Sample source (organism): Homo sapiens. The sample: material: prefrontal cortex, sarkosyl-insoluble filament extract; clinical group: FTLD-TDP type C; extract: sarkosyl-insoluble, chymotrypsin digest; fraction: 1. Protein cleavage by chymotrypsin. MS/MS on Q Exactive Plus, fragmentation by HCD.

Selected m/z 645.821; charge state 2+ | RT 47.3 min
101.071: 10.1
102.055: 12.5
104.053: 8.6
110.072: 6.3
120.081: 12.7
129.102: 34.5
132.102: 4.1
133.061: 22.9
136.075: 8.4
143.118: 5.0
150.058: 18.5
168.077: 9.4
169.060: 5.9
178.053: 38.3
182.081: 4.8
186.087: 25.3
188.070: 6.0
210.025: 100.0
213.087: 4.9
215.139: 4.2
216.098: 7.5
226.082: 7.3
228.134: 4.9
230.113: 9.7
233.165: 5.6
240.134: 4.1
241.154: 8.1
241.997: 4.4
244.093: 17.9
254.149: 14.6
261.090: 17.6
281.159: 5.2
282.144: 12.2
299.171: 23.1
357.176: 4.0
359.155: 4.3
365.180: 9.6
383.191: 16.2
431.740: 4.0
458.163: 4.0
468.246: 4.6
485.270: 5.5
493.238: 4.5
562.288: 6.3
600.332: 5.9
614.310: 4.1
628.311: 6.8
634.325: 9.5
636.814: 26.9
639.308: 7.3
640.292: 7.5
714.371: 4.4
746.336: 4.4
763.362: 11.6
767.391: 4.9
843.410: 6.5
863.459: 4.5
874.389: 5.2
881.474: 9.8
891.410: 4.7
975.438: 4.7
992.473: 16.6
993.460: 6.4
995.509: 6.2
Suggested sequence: QGITQEKINEM
Match probability: 0.99
Modified residues: none; Chemical formula: C53H91N15O20S; Theoretical neutral mass: 1289.6286 Da; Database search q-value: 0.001; Measured neutral mass: 1289.627 Da; Termini: one end was not made by the enzyme; Residues whose order the peaks leave open: Q1-G2, K7-E10
Interpreted peaks: y1 150.058, y5 634.325, y6 763.362, y7 891.410, y8 992.473, b2 186.087, b3 299.171, y2-H2O 261.090, y6-NH3 746.336, y7-NH3 874.389, y8-NH3 975.438, b2-H2O 168.077, b2-NH3 169.060, b3-H2O 281.159, b3-NH3 282.144, b4-NH3 383.191, b6-H2O 639.308, b6-NH3 640.292, b7-H2O 767.391, b8-NH3 881.474, b9-NH3 995.509, b10-H2O 2+ 562.288, a1 101.071, precursor-H2O 2+ 636.814, int(INE) 357.176, int(TQE) 359.155, int(EKIN) 485.270, Imm-E 102.055, Imm-M 104.053